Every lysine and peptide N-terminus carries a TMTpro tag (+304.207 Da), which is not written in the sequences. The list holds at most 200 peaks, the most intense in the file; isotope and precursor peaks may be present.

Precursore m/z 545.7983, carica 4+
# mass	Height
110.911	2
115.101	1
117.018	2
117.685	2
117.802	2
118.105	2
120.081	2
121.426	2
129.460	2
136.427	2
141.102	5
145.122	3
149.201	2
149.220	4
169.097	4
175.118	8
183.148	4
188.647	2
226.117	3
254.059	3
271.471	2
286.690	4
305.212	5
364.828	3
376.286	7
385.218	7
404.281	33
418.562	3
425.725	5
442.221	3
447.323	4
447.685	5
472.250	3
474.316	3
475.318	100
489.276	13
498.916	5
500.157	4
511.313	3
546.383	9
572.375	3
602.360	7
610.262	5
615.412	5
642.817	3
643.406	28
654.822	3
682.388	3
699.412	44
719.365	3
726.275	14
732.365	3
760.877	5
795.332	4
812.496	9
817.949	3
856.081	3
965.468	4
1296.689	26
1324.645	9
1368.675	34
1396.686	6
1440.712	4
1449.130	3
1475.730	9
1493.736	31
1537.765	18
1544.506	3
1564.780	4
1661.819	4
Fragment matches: b2+ at 475.318; y6+ at 699.412; b11+ at 1368.675; b1+ at 404.281; b4+ at 643.406; y14+ at 1537.765; y4+ at 489.276; y7+ at 812.496; y1+ at 175.118; a1+ at 376.286; y5+ at 602.360; y3-NH3+ at 385.218; a4+ at 615.412; AP-CO internal at 141.102; tag ion at 305.212; y14-NH3++ at 760.877; a2+ at 447.323; AP internal at 169.097; y8+ at 965.468; y13+ at 1440.712; y6-NH3+ at 682.388; PAG internal at 226.117; b3+ at 572.375; y4-NH3+ at 472.250; imm(F) at 120.081
Peptide candidates:
#1 VAPAPAGVFTDIPISNIR and a calcium ion in place of two protons (+37.947 Da), position not fixed by the fragments | 90%
Protein's organism: Mus musculus

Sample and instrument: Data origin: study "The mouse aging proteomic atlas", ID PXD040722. In terms of species, the sample is from Mus musculus. Tissue pulverised in liquid nitrogen; whole-tissue lysate in Laemmli buffer or low-soluble fraction after SDS/water washes; S-Trap trypsin digestion, TMT16plex labelling, high-pH RP fractionation; nano-LC C18 on Orbitrap Fusion Lumos, positive DDA. Sample details: strain: C57BL/6J; genotype: wild type; mixed in run: ages 6, 15, 24 and 30 months. Proteins were digested with trypsin. The spectra were recorded on Orbitrap Fusion Lumos.